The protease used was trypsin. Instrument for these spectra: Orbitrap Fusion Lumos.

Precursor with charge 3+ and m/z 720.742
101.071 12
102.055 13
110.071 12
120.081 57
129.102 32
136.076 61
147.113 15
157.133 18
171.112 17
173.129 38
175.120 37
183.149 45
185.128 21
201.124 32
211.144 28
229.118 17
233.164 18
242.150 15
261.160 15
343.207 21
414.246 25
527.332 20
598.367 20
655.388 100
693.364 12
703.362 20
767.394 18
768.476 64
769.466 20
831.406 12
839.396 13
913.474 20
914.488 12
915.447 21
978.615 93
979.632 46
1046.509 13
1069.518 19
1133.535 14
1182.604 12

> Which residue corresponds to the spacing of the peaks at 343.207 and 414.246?
A gap of 71.039 fits alanine (A), residue mass 71.037.

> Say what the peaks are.
- y1, 175.120
- y3, 343.207
- y4, 414.246
- y5, 527.332
- y6, 598.367
- y7, 655.388
- y8, 768.476
- y10, 978.615
- b2, 261.160
- b10, 1069.518
- b11, 1182.604
- b6-H2O, 693.364
- a2, 233.164
- int. AL-CO, 157.133
- int. LG, 171.112
- int. LP-CO, 183.149
- int. AL, 185.128
- int. LP, 211.144
- int. GAL, 242.150
- imm(E), 102.055
- imm(F), 120.081
- imm(Y), 136.076

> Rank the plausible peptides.
LFTYVSETGALPILGAIAAPR, probability 0.99

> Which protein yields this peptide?
Ferritin (VC_0078, Q9KVR1), residues 63 to 83.

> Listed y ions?
y1, y3, y4, y5, y6, y7, y8 and y10.

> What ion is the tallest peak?
For m/z 655.388, the assignment is y7: the last 7 residues (GAIAAPR), charge 1+.